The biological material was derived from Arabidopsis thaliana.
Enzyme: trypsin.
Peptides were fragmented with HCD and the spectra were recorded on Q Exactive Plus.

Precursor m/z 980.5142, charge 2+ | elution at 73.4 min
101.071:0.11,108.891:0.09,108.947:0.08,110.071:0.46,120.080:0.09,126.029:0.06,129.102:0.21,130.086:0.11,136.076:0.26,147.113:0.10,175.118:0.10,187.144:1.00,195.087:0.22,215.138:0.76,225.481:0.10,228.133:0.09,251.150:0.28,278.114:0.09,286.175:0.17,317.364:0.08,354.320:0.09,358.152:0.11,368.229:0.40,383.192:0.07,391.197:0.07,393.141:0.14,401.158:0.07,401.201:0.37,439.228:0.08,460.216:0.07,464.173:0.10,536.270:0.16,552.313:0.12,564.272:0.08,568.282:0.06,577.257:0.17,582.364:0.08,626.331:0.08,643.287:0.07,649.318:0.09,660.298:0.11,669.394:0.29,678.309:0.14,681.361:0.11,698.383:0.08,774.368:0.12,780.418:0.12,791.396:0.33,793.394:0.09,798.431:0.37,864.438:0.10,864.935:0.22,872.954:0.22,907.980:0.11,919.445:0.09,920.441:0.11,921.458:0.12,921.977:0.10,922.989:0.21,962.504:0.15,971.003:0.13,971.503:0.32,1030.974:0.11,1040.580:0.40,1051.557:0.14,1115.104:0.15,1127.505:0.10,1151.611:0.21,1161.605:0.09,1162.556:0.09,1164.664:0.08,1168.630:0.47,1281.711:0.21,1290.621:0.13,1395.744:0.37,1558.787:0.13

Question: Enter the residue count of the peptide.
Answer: The peptide is 16 residues long.

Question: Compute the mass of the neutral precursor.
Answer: Applying (m/z − 1.00728) × 2 yields 1959.014 Da.

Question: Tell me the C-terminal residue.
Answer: V = valine.

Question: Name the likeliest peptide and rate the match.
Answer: {"TLADYDIQK(gg)ESTLHLV": "probable"}

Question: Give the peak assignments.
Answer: 187.144 -> a2; 215.138 -> b2; 1168.630 -> y9; 110.071 -> imm(H); 1040.580 -> y8; 368.229 -> y3; 798.431 -> y7; 401.201 -> b4; 971.503 -> precursor-H2O++; 669.394 -> y6; 251.150 -> int(LH); 136.076 -> imm(Y); 864.935 -> y14-NH3++; 1281.711 -> y10; 1151.611 -> y9-NH3; 286.175 -> b3; 536.270 -> a5; 774.368 -> b7-H2O; 780.418 -> y12++; 921.458 -> y15-NH3++; 101.071 -> imm(Q); 920.441 -> b8; 864.438 -> y14-H2O++; 921.977 -> b15++; 1162.556 -> b9; 582.364 -> y5; 564.272 -> b5; 439.228 -> int(STLH); 383.192 -> b4-H2O

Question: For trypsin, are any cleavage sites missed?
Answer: No site was missed.